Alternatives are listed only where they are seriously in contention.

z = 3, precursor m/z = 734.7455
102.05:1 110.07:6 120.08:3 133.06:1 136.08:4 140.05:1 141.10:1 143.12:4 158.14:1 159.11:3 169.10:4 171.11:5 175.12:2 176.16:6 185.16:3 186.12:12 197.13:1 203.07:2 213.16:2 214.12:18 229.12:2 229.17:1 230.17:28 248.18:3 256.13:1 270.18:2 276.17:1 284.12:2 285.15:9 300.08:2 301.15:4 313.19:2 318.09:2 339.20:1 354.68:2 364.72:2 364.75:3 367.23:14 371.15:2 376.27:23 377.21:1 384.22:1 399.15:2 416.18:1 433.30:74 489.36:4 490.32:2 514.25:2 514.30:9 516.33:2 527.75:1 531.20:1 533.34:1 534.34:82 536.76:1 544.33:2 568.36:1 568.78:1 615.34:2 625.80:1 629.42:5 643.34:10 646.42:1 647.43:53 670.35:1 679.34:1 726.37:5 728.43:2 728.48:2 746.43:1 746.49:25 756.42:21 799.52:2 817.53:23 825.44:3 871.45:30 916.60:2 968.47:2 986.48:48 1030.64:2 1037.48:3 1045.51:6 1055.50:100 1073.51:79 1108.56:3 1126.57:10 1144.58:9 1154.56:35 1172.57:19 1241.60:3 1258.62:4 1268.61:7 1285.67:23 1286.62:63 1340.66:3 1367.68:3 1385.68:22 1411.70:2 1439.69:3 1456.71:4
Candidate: (+229.16)-HFEIDDSVNVAVLTGK(+229.16)
Reliability: 99%
Other possibilities: none found
Modifications: a TMT 6/10/11-plex tag on the N-terminus and a TMT 6/10/11-plex tag on K16
Monoisotopic mass: 2201.2098 Da
Precursor error: +2.2 ppm
Share of listed intensity explained: 88%
Bond coverage: 15 of 15
Protein: Uncharacterized protein (NEMVEDRAFT_v1g175175, A7SWZ6)
Position in protein: 66-81
Species: Nematostella vectensis
Precursor neutral mass: 2201.215 Da
Stretches of unproven order: none
Interpreted peaks: [(376.27, "y(1)"), (433.30, "y(2)"), (534.34, "y(3)"), (647.43, "y(4)"), (746.49, "y(5)"), (817.53, "y(6)"), (916.60, "y(7)"), (1030.64, "y(8)"), (367.23, "b(1)"), (514.30, "b(2)"), (643.34, "b(3)"), (756.42, "b(4)"), (871.45, "b(5)"), (986.48, "b(6)"), (1073.51, "b(7)"), (1172.57, "b(8)"), (1286.62, "b(9)"), (1385.68, "b(10)"), (1456.71, "b(11)"), (516.33, "y(3)-H2O"), (629.42, "y(4)-H2O"), (728.48, "y(5)-H2O"), (364.75, "y(5)-H2O^2"), (799.52, "y(6)-H2O"), (968.47, "b(6)-H2O"), (1055.50, "b(7)-H2O"), (1154.56, "b(8)-H2O"), (1268.61, "b(9)-H2O"), (1367.68, "b(10)-H2O"), (1439.69, "b(11)-NH3"), (615.34, "a(3)"), (728.43, "a(4)"), (1045.51, "a(7)"), (1144.58, "a(8)"), (1258.62, "a(9)"), (143.12, "internal-VA-CO"), (171.11, "internal-VA"), (185.16, "internal-VL-CO"), (186.12, "internal-VN-CO"), (203.07, "internal-DS"), (213.16, "internal-VL"), (214.12, "internal-VN"), (229.12, "internal-ID"), (270.18, "internal-VAV"), (285.15, "internal-NVA"), (300.08, "internal-DDS-H2O"), (301.15, "internal-SVN"), (313.19, "internal-VNV"), (318.09, "internal-DDS"), (384.22, "internal-VNVA"), (416.18, "internal-DSVN"), (102.05, "E immonium"), (110.07, "H immonium"), (120.08, "F immonium"), (230.17, "whole tag")]

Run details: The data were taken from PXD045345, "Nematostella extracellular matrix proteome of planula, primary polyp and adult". Sample organism: Nematostella vectensis. Sample conditions: material: decellularized mesoglea (extracellular matrix). Proteolysis: trypsin. The experiment used Q Exactive as its mass spectrometer.